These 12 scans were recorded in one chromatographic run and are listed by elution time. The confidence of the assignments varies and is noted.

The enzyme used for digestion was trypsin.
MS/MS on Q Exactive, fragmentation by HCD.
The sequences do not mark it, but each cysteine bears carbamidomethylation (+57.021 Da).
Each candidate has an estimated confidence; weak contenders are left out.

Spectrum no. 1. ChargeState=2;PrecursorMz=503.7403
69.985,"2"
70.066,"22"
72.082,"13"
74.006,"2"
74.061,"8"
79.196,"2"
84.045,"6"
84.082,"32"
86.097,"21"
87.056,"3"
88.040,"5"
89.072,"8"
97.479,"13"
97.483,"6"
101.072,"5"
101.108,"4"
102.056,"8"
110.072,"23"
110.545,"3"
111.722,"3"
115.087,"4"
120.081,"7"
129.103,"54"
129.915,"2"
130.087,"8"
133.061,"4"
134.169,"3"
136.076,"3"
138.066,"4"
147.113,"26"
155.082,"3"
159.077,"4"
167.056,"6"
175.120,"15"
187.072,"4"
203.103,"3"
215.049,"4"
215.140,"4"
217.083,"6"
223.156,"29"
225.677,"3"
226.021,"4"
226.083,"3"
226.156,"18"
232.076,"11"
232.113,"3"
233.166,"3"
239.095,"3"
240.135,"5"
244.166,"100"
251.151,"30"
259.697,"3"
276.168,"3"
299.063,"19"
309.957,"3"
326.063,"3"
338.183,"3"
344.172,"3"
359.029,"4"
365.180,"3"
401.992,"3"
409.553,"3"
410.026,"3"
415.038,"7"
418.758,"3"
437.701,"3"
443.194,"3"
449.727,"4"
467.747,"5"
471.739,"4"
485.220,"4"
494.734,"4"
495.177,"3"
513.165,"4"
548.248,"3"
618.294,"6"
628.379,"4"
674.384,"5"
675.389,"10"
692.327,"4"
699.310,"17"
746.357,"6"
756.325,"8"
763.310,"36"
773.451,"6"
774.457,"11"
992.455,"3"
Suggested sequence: HISM(ox)YDPK
Confidence: 98%
Identified fragments:
- 147.113: y1
- 244.166: y2
- 756.325: y6
- 251.151: b2
- 338.183: b3
- 485.220: b4
- 763.310: b6
- 129.103: y1-18
- 130.087: y1-17
- 226.156: y2-18
- 692.327: y6-64
- 699.310: b6-64
- 223.156: a2
- 471.739: precursor-64^2+
- 494.734: precursor-18^2+
- 513.165: internal SM(ox)YD
- 70.066: immonium P
- 84.082: immonium K-17
- 86.097: immonium L/I
- 88.040: immonium D
- 101.108: immonium K
- 110.072: immonium H
- 136.076: immonium Y

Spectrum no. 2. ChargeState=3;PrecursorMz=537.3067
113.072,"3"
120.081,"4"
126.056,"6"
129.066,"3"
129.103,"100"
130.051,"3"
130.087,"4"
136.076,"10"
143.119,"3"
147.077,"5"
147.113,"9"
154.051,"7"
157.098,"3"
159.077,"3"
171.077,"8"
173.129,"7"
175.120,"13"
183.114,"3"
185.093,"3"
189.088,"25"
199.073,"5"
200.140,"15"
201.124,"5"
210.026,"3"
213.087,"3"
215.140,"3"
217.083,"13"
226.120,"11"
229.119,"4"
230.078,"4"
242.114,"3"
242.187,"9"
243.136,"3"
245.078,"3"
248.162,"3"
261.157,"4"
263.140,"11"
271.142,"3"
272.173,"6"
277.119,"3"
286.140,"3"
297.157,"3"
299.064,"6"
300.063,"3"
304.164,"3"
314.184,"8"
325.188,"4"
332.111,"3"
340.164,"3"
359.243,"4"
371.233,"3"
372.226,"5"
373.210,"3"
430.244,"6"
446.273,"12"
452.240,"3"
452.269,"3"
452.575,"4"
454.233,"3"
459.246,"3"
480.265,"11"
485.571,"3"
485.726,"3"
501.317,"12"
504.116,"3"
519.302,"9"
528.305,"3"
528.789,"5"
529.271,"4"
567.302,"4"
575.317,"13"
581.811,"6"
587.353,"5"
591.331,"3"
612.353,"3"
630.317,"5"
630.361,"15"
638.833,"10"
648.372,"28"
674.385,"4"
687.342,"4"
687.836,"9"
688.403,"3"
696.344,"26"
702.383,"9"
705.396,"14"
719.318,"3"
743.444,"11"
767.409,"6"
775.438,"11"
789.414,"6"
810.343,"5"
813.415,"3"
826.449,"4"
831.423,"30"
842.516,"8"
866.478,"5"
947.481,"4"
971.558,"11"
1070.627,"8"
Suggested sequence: AKNPQVEVLETKPR selected as M+1
Confidence: 90%
Identified fragments:
- 175.120: y1
- 272.173: y2
- 501.317: y4
- 630.361: y5
- 743.444: y6
- 372.226: y6^2+
- 842.516: y7
- 971.558: y8
- 1070.627: y9
- 648.372: y11^2+
- 705.396: y12^2+
- 200.140: b2
- 314.184: b3
- 767.409: b7
- 866.478: b8
- 612.353: y5-18
- 591.331: y10-17^2+
- 183.114: b2-17
- 297.157: b3-17
- 325.188: internal PQV
- 340.164: internal NPQ
- 454.233: internal PQVE

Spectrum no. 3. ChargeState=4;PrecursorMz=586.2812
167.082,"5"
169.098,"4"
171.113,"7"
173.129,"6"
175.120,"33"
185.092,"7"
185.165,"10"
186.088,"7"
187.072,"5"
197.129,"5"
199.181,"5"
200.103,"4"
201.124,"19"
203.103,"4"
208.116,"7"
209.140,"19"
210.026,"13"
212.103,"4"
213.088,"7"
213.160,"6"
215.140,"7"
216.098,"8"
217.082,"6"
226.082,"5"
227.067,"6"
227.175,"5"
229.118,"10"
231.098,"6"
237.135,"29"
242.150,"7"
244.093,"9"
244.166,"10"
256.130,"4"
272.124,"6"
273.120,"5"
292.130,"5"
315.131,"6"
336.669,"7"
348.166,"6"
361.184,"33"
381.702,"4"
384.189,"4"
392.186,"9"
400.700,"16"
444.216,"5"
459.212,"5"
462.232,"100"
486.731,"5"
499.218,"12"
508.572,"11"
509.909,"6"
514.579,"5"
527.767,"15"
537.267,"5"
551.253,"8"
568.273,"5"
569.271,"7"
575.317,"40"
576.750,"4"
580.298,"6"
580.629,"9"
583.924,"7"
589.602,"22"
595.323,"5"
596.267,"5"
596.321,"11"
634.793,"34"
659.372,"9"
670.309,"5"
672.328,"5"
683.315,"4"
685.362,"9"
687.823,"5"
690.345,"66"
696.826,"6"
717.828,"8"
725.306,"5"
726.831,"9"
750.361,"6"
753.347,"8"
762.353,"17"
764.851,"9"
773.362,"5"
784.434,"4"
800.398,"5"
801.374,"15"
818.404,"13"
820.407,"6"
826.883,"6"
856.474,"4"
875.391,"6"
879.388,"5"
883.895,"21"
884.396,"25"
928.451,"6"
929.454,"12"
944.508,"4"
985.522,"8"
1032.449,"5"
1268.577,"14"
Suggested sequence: HVETEEKHFMPSAQDLTADR selected as M+1
Confidence: 99%
Identified fragments:
- 175.120: y1
- 361.184: y3
- 462.232: y4
- 575.317: y5
- 690.345: y6
- 818.404: y7
- 537.267: y10^2+
- 237.135: b2
- 596.267: b5
- 725.306: b6
- 569.271: b9^2+
- 1268.577: b10
- 634.793: b10^2+
- 683.315: b11^2+
- 726.831: b12^2+
- 762.353: b13^2+
- 508.572: b13^3+
- 551.253: b14^3+
- 883.895: b15^2+
- 589.602: b15^3+
- 273.120: y2-17
- 672.328: y6-18
- 336.669: y6-18^2+
- 800.398: y7-18
- 801.374: y7-17
- 400.700: y7-18^2+
- 348.166: b3-18
- 486.731: b8-18^2+
- 717.828: b12-18^2+
- 753.347: b13-18^2+
- 875.391: b15-17^2+
- 209.140: a2
- 568.273: a5
- 167.082: internal PS-18
- 185.092: internal PS
- 187.072: internal AD
- 197.129: internal LT-18
- 200.103: internal AQ
- 201.124: internal VE-28
- 203.103: internal ET-28
- 213.088: internal ET-18
- 215.140: internal LT
- 216.098: internal QD-28
- 229.118: internal VE
- 231.098: internal ET
- 244.093: internal QD
- 256.130: internal PSA
- 315.131: internal AQD
- 384.189: internal PSAQ
- 459.212: internal VETE
- 499.218: internal PSAQD
- 884.396: b15^2+ 13C

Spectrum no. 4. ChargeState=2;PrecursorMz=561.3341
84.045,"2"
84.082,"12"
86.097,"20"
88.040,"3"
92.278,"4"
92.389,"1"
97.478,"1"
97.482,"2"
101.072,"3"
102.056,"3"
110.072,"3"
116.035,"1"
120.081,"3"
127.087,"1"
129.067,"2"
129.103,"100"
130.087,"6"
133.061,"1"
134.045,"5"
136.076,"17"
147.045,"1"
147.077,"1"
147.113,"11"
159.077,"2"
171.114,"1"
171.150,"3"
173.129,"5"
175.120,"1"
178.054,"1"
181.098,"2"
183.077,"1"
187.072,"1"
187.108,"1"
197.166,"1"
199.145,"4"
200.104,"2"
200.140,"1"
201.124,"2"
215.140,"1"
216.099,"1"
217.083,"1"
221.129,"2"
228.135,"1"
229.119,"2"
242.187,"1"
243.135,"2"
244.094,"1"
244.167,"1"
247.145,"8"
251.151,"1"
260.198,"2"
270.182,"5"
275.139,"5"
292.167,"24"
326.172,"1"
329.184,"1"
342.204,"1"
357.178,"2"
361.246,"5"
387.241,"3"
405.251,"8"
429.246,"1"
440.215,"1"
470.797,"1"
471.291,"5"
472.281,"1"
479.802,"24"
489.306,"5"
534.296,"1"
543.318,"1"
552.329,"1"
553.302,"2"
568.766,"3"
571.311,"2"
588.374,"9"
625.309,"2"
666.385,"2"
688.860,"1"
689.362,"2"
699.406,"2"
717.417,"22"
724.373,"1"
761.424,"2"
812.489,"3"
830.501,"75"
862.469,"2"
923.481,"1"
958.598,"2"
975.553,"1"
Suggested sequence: EIKYVQTLK
Confidence: 90%
Identified fragments:
- 147.113: y1
- 260.198: y2
- 361.246: y3
- 489.306: y4
- 588.374: y5
- 243.135: b2
- 534.296: b4
- 761.424: b6
- 862.469: b7
- 975.553: b8
- 129.103: y1-18
- 130.087: y1-17
- 242.187: y2-18
- 471.291: y4-18
- 472.281: y4-17
- 102.056: a1
- 215.140: a2
- 552.329: precursor-18^2+
- 84.045: immonium E-18
- 84.082: immonium K-17
- 86.097: immonium L/I
- 101.072: immonium Q
- 136.076: immonium Y

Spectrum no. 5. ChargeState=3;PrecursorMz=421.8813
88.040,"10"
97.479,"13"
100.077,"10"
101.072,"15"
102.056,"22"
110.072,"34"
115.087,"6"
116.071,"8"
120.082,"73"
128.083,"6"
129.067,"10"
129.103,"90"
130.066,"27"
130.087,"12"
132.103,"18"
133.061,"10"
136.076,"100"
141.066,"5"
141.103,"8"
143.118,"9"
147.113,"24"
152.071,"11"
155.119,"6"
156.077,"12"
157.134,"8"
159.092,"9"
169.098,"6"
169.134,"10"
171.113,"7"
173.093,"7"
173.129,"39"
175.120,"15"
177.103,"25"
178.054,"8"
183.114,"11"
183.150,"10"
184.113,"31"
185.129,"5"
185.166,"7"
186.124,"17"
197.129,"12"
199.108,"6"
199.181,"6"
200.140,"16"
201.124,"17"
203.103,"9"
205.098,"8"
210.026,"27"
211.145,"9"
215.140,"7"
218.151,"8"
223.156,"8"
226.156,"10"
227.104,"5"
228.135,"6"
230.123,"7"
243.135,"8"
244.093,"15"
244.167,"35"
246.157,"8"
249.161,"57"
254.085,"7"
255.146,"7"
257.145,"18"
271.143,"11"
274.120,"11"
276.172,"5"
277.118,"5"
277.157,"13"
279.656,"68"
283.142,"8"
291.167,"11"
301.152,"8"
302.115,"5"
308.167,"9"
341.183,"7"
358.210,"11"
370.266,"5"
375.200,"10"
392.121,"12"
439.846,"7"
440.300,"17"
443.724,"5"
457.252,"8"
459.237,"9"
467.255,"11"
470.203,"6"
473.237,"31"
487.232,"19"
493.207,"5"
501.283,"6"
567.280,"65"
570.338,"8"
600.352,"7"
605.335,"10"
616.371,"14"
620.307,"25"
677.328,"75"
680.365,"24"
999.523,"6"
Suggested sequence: GKDWVGFDNPK selected as M+1
Confidence: 99%
Identified fragments:
- 147.113: y1
- 244.167: y2
- 358.210: y3
- 473.237: y4
- 620.307: y5
- 677.328: y6
- 186.124: b2
- 301.152: b3
- 487.232: b4
- 129.103: y1-18
- 130.087: y1-17
- 226.156: y2-18
- 341.183: y3-17
- 169.098: b2-17
- 283.142: b3-18
- 470.203: b4-17
- 459.237: a4
- 88.040: immonium D
- 120.082: immonium F
- 159.092: immonium W

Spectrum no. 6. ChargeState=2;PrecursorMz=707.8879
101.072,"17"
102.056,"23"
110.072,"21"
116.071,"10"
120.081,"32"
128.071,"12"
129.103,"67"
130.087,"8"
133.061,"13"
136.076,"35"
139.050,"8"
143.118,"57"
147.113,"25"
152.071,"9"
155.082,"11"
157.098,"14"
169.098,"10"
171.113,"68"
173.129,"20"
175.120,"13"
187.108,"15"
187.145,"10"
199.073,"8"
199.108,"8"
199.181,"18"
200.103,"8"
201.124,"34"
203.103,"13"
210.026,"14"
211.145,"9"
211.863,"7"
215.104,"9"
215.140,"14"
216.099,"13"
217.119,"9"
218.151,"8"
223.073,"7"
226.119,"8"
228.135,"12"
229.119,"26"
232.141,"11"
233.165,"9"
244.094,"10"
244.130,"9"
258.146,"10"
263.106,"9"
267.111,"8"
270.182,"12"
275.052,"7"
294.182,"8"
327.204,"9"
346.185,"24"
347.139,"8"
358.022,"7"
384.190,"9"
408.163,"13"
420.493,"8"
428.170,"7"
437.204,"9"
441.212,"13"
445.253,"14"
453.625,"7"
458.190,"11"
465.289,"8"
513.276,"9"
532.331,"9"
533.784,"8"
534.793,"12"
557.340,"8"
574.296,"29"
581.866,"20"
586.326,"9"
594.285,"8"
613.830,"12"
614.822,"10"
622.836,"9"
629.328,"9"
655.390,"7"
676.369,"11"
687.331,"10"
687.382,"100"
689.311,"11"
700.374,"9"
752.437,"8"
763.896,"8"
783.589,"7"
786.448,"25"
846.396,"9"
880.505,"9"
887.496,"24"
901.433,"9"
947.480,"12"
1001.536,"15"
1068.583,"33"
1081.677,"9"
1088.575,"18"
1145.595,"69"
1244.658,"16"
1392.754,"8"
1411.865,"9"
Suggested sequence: AVVGSNTVLEVNGR
Confidence: 99%
Identified fragments:
- 175.120: y1
- 232.141: y2
- 346.185: y3
- 445.253: y4
- 574.296: y5
- 687.382: y6
- 786.448: y7
- 887.496: y8
- 1001.536: y9
- 1088.575: y10
- 1145.595: y11
- 1244.658: y12
- 622.836: y12^2+
- 171.113: b2
- 270.182: b3
- 327.204: b4
- 629.328: b7
- 613.830: y12-18^2+
- 143.118: a2
- 226.119: internal VGS-18
- 244.130: internal VGS
- 102.056: immonium E

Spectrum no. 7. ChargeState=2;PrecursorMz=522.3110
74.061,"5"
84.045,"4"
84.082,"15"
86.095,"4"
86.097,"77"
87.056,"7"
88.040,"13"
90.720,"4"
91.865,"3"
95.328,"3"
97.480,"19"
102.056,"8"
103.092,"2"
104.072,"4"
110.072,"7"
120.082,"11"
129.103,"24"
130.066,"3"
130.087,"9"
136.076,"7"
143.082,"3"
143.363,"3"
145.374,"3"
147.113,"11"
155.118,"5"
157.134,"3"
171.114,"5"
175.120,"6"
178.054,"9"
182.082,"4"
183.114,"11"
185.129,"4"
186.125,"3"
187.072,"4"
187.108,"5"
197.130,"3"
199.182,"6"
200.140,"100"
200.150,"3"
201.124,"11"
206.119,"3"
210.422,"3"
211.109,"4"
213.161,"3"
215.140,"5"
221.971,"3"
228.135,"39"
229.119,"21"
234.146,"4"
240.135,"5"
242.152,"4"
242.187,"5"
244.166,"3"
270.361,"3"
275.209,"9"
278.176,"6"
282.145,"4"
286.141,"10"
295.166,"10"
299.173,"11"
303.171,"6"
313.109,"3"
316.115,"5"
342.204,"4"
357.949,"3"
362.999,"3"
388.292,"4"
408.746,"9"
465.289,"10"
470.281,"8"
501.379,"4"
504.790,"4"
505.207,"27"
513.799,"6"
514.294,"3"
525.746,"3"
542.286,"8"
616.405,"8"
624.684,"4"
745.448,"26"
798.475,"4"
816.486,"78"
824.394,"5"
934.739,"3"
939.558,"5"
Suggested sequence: NLAEDILKK
Confidence: 99%
Identified fragments:
- 147.113: y1
- 275.209: y2
- 388.292: y3
- 501.379: y4
- 616.405: y5
- 745.448: y6
- 816.486: y7
- 408.746: y7^2+
- 465.289: y8^2+
- 228.135: b2
- 299.173: b3
- 129.103: y1-18
- 130.087: y1-17
- 798.475: y7-18
- 211.109: b2-17
- 282.145: b3-17
- 87.056: a1
- 200.140: a2
- 513.799: precursor-17^2+
- 157.134: internal LA-28
- 185.129: internal LA
- 201.124: internal DI-28
- 229.119: internal DI
- 242.187: internal LK
- 316.115: internal AED
- 342.204: internal DIL
- 84.045: immonium E-18
- 84.082: immonium K-17
- 86.097: immonium L/I
- 88.040: immonium D
- 102.056: immonium E

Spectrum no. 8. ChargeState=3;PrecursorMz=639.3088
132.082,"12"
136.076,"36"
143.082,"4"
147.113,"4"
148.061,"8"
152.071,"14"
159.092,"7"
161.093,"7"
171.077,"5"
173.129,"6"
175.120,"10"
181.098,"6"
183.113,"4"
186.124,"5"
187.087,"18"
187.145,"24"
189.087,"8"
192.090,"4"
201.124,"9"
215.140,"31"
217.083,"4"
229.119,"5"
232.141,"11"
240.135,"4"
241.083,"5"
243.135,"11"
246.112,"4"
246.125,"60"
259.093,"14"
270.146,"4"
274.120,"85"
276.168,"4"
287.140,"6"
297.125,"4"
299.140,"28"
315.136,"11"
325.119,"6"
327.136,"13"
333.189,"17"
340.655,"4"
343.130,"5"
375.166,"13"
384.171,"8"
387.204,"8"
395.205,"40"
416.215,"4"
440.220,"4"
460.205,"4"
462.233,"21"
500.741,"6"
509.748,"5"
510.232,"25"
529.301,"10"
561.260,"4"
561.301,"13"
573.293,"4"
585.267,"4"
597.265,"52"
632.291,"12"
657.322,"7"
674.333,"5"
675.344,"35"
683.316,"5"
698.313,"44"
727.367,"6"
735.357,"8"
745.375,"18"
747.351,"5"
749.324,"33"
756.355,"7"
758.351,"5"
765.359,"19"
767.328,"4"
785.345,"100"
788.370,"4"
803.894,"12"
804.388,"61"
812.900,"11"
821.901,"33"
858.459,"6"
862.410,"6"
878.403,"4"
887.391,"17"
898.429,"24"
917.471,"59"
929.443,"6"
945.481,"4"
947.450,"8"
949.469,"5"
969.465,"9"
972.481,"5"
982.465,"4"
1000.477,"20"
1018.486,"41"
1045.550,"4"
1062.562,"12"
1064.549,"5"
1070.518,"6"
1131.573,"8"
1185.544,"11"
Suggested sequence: AW(ox)ISEKDTALSTSDYGR
Confidence: 75%
Other candidates: something else, 25%
Identified fragments:
- 175.120: y1
- 232.141: y2
- 395.205: y3
- 510.232: y4
- 597.265: y5
- 698.313: y6
- 785.345: y7
- 898.429: y8
- 969.465: y9
- 1070.518: y10
- 1185.544: y11
- 657.322: y12^2+
- 765.359: y14^2+
- 821.901: y15^2+
- 274.120: b2
- 387.204: b3
- 947.450: b8
- 1018.486: b9
- 509.748: b9^2+
- 1131.573: b10
- 340.655: y6-18^2+
- 767.328: y7-18
- 384.171: y7-18^2+
- 756.355: y14-18^2+
- 812.900: y15-18^2+
- 585.267: b5-18
- 929.443: b8-18
- 1000.477: b9-18
- 500.741: b9-18^2+
- 246.125: a2
- 161.093: internal ST-28
- 171.077: internal ST-18
- 173.129: internal IS-28
- 183.113: internal IS-18
- 189.087: internal ST
- 201.124: internal IS
- 217.083: internal SE
- 416.215: internal KDTA
- 460.205: internal SEKD
- 136.076: immonium Y
- 159.092: immonium W

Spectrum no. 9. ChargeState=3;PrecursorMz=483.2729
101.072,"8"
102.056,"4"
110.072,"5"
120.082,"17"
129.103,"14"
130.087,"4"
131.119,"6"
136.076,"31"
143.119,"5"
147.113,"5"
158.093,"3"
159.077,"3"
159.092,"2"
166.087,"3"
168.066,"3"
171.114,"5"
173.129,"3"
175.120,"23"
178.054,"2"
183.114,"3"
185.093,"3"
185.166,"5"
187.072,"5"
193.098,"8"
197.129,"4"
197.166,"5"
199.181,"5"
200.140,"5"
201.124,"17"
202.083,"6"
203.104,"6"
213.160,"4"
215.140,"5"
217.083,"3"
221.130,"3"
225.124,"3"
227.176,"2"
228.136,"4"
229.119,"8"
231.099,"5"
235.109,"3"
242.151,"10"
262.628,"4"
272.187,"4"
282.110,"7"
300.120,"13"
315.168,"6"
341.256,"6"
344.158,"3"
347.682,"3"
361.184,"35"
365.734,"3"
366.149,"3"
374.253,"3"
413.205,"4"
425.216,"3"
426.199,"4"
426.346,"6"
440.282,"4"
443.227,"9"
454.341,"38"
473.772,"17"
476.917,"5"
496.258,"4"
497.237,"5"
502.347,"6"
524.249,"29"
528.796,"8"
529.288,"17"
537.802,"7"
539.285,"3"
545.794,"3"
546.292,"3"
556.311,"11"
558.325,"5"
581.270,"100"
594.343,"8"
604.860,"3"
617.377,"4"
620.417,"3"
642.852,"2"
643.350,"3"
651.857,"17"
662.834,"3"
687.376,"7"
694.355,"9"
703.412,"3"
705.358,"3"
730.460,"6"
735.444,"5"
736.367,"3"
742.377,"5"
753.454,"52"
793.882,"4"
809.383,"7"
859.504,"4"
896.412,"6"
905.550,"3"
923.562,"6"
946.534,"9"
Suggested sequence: KLVIPSDLGYGER selected as M+1
Confidence: 99%
Identified fragments:
- 175.120: y1
- 361.184: y3
- 524.249: y4
- 262.628: y4^2+
- 581.270: y5
- 694.355: y6
- 347.682: y6^2+
- 809.383: y7
- 896.412: y8
- 497.237: y9^2+
- 341.256: b3
- 454.341: b4
- 753.454: b7
- 923.562: b9
- 158.093: y1-17
- 344.158: y3-17
- 620.417: b6-18
- 735.444: b7-18
- 905.550: b9-18
- 426.346: a4
- 143.119: internal LG-28
- 159.077: internal GE-28
- 171.114: internal LG
- 185.093: internal PS
- 185.166: internal LV-28
- 187.072: internal GE
- 201.124: internal DL-28
- 213.160: internal LV
- 229.119: internal DL
- 282.110: internal PSD-18
- 300.120: internal PSD
- 413.205: internal IPSD
- 102.056: immonium E
- 136.076: immonium Y

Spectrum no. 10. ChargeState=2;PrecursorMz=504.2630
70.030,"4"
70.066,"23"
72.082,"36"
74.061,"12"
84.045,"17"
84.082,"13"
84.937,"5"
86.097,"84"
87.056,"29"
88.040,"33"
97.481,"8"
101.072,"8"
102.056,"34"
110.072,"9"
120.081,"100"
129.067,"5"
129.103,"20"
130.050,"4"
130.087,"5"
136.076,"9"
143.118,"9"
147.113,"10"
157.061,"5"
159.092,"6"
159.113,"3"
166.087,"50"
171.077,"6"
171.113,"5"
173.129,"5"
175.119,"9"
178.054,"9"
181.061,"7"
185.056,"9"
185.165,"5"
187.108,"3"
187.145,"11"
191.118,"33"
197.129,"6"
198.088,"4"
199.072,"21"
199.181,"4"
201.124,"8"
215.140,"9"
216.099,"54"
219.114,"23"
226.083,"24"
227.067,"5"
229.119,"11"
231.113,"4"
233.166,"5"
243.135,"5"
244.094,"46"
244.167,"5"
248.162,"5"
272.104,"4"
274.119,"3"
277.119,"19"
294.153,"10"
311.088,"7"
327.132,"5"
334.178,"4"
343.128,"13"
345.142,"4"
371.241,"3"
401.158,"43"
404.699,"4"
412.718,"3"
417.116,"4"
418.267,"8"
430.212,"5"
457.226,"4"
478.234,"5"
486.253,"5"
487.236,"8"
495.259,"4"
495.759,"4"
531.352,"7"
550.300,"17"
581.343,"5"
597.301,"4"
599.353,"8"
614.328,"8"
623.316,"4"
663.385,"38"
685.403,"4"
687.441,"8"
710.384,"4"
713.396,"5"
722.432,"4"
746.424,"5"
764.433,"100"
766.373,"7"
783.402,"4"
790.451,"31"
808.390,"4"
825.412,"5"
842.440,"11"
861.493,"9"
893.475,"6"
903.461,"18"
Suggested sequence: NETLRVEF
Confidence: 99%
Identified fragments:
- 166.087: y1
- 550.300: y4
- 663.385: y5
- 764.433: y6
- 893.475: y7
- 244.094: b2
- 345.142: b3
- 614.328: b5
- 713.396: b6
- 842.440: b7
- 277.119: y2-18
- 746.424: y6-18
- 226.083: b2-18
- 227.067: b2-17
- 327.132: b3-18
- 597.301: b5-17
- 825.412: b7-17
- 412.718: b7-18^2+
- 87.056: a1
- 216.099: a2
- 685.403: a6
- 495.259: precursor-18^2+
- 187.145: internal TL-28
- 197.129: internal TL-18
- 201.124: internal VE-28
- 215.140: internal TL
- 229.119: internal VE
- 371.241: internal TLR
- 72.082: immonium V
- 74.061: immonium T
- 84.045: immonium E-18
- 86.097: immonium L/I
- 102.056: immonium E
- 120.081: immonium F
- 495.759: precursor-18^2+ 13C

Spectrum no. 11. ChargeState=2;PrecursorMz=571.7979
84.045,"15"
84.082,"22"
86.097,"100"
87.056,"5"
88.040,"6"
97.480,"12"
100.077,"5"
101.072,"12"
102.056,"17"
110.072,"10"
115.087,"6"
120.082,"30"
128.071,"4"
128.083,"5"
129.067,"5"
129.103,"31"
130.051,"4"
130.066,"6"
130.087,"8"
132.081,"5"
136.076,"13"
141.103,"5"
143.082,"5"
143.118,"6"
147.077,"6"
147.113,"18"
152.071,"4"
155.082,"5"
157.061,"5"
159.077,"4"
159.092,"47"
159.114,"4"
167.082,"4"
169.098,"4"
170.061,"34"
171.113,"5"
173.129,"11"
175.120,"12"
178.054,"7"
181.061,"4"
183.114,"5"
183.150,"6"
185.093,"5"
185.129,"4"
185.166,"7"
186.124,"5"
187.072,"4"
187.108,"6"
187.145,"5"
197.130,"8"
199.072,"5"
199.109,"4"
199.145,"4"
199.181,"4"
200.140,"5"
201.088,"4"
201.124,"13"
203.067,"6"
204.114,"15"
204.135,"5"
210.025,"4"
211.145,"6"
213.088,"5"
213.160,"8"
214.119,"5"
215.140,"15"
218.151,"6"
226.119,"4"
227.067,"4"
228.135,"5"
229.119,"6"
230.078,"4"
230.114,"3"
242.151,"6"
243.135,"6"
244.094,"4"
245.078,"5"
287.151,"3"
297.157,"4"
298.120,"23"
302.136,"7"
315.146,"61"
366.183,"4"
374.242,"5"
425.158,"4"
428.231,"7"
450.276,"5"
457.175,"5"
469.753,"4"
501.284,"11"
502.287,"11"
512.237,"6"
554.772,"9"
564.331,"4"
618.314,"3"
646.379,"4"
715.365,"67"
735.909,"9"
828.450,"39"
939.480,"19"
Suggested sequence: WQIPDEGLGK
Confidence: 99%
Identified fragments:
- 147.113: y1
- 204.135: y2
- 374.242: y4
- 618.314: y6
- 715.365: y7
- 828.450: y8
- 315.146: b2
- 428.231: b3
- 129.103: y1-18
- 130.087: y1-17
- 186.124: y2-18
- 187.108: y2-17
- 939.480: y9-17
- 469.753: y9-18^2+
- 298.120: b2-17
- 287.151: a2
- 143.118: internal GL-28
- 159.077: internal EG-28
- 171.113: internal GL
- 183.150: internal IP-28
- 185.093: internal PD-28
- 187.072: internal EG
- 211.145: internal IP
- 213.088: internal PD
- 227.067: internal DE-18
- 228.135: internal GLG
- 242.151: internal QI
- 245.078: internal DE
- 512.237: internal PDEGL
- 84.045: immonium E-18
- 84.082: immonium K-17
- 86.097: immonium L/I
- 88.040: immonium D
- 101.072: immonium Q
- 102.056: immonium E
- 159.092: immonium W

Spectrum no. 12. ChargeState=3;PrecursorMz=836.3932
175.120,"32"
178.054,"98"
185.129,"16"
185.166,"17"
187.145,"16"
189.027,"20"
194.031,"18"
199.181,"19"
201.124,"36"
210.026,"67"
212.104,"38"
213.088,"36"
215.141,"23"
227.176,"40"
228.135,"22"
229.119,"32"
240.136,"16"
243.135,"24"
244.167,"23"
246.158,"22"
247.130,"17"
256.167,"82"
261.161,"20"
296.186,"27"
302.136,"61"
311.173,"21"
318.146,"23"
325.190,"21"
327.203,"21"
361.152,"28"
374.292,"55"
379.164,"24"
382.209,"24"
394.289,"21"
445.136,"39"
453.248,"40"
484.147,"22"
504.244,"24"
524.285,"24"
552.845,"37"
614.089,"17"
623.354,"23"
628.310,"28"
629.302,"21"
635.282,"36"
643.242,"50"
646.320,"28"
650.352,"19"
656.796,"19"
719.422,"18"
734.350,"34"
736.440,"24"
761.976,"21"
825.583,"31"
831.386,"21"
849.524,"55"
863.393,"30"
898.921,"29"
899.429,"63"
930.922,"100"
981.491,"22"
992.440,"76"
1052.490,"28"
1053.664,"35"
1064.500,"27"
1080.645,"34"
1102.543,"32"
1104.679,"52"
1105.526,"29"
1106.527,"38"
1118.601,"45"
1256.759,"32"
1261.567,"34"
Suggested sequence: LTWWTRHDKQ(deam)SDTDVMEEAR selected as M+2
Confidence: 55%
Other candidates: LTWWTRHDKQSDTDVMEEAR selected as M+3, 20%; something else, 25%
Either deamidation, or the instrument picked a heavier isotope.
Identified fragments, taking the likeliest candidate:
- 175.120: y1
- 246.158: y2
- 504.244: y4
- 635.282: y5
- 318.146: y5^2+
- 734.350: y6
- 215.141: b2
- 187.145: a2